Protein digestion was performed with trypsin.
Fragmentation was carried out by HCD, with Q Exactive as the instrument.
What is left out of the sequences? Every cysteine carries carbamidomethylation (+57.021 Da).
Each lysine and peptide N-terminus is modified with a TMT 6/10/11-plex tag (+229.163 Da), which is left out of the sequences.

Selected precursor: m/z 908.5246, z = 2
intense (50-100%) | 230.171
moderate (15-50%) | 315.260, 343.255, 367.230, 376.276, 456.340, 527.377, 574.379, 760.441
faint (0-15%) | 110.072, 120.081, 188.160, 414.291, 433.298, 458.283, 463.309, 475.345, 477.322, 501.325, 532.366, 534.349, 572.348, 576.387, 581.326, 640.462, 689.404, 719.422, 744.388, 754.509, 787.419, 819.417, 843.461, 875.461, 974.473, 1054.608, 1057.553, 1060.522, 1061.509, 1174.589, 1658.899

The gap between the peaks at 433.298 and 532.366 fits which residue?
The step is 99.068; valine (V) has residue mass 99.068 and matches it.

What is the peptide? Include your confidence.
{"HVDYVVDQVVGK": "99%"}

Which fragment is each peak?
y1+ +K 376.276, y2+ +G 433.298, y3+ +V 532.366, b1+ +H 367.230, b3+ +VD 581.326, b4+ +Y 744.388, b5+ +V 843.461, b7+ +VD 1057.553, imm. H 110.072, whole tag 230.171
Looks chimeric with: LIAINANDPEASK (2+, m/z 907.53): b2+ 456.340, y2+ 463.309, b3+ 527.377, y3+ 534.349, b4+ 640.462, b5+ 754.509, y5+ 760.441, b8+ 1054.608, y9+ 1174.589